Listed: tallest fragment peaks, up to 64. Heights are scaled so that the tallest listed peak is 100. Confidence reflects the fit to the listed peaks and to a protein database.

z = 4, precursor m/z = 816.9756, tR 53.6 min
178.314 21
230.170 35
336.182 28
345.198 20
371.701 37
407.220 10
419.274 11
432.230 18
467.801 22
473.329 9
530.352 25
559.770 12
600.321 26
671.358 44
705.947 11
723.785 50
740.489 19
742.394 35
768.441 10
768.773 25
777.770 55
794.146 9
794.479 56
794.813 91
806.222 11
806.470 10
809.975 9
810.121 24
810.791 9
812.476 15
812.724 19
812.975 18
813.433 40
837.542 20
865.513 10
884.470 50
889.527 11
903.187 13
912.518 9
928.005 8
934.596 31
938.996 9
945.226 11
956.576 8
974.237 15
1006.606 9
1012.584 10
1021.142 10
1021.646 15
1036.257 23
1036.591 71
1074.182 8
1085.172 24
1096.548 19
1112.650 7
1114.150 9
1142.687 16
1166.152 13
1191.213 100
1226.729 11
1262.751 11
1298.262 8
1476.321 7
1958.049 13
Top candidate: unassigned
Neutral mass: 3263.873 Da

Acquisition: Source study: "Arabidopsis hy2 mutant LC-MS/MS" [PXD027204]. The origin of the sample is Arabidopsis thaliana. Recorded for this sample: strain: Col-4; material: seedlings; genotype: wild type; medium: half-strength Murashige and Skoog, 1% sucrose, agar; fraction: 5. Enzyme used for proteolysis: trypsin. Instrument: Orbitrap Fusion Lumos (fragmentation by HCD).